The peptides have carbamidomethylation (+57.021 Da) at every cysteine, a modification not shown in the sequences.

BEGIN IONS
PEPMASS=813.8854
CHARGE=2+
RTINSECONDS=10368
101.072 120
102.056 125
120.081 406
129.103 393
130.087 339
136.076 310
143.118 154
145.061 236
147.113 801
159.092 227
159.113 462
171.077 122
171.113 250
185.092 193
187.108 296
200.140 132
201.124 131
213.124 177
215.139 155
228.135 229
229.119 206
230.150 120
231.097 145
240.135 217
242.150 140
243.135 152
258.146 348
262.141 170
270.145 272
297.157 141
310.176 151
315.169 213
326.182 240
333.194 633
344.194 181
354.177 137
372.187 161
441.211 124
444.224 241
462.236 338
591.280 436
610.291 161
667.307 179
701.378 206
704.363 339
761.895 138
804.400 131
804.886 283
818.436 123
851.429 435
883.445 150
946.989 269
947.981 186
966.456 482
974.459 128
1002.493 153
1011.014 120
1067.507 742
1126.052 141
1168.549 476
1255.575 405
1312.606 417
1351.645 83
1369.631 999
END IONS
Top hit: SGLGGSTTDFLEEWK, probability 0.99
Mods: none
Chemical formula: C72H107N17O26
Calculated mass: 1625.7573 Da
Intensity explained: 68%
Organism: Homo sapiens
Neutral mass: 1625.756 Da
Order not fixed by the main ion series: S1-G2
Matched peaks:
102.06  imm E
120.08  imm F
129.10  y1-H2O
130.09  y1-NH3
143.12  internal GL-CO
145.06  b2
147.11  y1
159.09  imm W
171.11  internal GL
215.14  internal LE-CO
228.14  internal GLG
230.15  a3
240.14  b3-H2O
243.14  internal LE
258.15  b3
297.16  b4-H2O
315.17  b4
333.19  y2
344.19  a5
354.18  b5-H2O
372.19  b5
441.21  b6-H2O
444.22  y3-H2O
462.24  y3
591.28  y4
704.36  y5
804.89  p-H2O^2
851.43  y6
966.46  y7
1067.51  y8
1168.55  y9
1255.58  y10
1312.61  y11
1369.63  y12

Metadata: The sample comes from Homo sapiens. Sample conditions: material: colorectal tissue, microdissected cells (FFPE); clinical group: adenoma. Ions fragmented via HCD.